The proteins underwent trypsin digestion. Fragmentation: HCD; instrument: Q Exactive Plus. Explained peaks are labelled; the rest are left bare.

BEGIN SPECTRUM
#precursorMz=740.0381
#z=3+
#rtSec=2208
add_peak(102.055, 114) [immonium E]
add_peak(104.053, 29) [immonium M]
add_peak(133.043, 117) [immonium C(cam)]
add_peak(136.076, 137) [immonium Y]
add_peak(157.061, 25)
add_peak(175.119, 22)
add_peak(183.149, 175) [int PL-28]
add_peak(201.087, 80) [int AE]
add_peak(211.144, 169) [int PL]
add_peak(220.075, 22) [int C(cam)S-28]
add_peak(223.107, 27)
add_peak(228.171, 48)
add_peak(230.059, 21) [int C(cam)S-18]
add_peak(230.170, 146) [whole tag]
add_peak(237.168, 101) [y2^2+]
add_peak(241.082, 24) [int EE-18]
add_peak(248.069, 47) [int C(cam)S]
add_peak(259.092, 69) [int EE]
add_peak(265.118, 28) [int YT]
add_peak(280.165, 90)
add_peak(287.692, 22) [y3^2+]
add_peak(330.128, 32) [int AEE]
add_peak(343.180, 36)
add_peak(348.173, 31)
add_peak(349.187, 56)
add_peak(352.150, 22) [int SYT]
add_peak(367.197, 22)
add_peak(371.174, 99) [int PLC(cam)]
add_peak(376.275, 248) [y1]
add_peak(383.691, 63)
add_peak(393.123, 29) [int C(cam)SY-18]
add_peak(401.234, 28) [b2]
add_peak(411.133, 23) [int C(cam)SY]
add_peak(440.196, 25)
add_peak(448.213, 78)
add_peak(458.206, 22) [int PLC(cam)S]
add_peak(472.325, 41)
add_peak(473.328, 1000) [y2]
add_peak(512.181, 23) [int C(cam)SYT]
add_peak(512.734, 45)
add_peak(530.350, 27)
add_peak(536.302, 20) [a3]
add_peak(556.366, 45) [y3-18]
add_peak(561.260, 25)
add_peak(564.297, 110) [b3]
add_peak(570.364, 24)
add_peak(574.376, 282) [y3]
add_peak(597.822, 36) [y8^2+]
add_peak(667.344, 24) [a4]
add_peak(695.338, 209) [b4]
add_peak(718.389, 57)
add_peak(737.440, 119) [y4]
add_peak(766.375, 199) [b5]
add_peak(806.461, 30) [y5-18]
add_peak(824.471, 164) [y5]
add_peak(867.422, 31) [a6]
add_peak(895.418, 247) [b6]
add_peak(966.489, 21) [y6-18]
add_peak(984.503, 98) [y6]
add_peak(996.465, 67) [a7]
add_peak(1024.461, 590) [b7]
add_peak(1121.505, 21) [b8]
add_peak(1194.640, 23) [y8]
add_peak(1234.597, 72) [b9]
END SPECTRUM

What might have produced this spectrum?
* (tmt)-GNYMAEEPLC(cam)SYTPK(tmt) - confident, 99%

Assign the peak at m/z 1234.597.
That's b9 at m/z 1234.597, in other words the first 9 residues (GNYMAEEPL), charge 1+.

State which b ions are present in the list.
b2, b3, b4, b5, b6, b7, b8 and b9.

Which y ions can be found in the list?
y1, y2, y3, y4, y5, y6 and y8.